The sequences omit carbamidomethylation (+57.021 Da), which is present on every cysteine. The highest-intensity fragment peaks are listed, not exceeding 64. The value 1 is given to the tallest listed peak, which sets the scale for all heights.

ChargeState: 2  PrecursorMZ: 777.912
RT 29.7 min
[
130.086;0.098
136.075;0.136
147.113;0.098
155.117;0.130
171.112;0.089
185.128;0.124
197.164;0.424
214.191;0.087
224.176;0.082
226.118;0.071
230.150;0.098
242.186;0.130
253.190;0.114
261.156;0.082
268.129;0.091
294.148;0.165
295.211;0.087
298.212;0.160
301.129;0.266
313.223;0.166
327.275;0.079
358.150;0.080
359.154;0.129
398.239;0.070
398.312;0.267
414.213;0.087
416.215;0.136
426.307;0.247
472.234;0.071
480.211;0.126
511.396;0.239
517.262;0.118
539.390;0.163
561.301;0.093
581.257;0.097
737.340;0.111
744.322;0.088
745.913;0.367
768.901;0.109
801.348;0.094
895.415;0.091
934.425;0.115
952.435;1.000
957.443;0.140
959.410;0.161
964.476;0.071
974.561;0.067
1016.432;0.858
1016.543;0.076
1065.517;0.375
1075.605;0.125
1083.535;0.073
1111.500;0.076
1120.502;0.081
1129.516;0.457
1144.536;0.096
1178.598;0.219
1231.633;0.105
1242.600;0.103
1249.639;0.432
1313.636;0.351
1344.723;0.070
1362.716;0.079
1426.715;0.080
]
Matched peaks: y1-NH3 (130.09); imm(Y) (136.08); y1 (147.11); a2 (214.19); b2-H2O (224.18); y2-CH4SO (230.15); b2 (242.19); y2 (294.15); b3-H2O (295.21); int(IAL) (298.21); b3 (313.22); a4 (398.31); y4-CH4SO (416.22); b4 (426.31); y4 (480.21); a5 (511.40); y5-CH4SO (517.26); b5 (539.39); y5 (581.26); y7-CH4SO (737.34); y6 (744.32); p-CH4SO++ (745.91); p-H2O++ (768.90); y7 (801.35); y9-CH4SO (895.42); y10-CH4SO (952.44); y9 (959.41); b10 (974.56); y10 (1016.43); y11-CH4SO (1065.52); b11 (1075.61); y11-H2O (1111.50); y11 (1129.52); y12-CH4SO (1178.60); y12 (1242.60); y13-CH4SO (1249.64); y13 (1313.64); y14-CH4SO (1362.72); y14 (1426.72)
Proposed sequence: KIALIGGTGYTGEM[Oxidation]K - confident
Chemical formula: C68H115N17O22S
Monoisotopic mass: 1553.8123 Da
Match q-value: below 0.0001
Protein: Phosphoenolpyruvate carboxykinase (ATP) (pckA, A5FK68)

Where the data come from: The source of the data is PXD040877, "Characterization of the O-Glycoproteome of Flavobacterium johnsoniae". Origin (species): Flavobacterium johnsoniae UW101. Experimental condition: strain: UW101; extract: SDS-PAGE gel bands, trypsin digest. The digestion used trypsin. Note that the instrument was Orbitrap Fusion Lumos.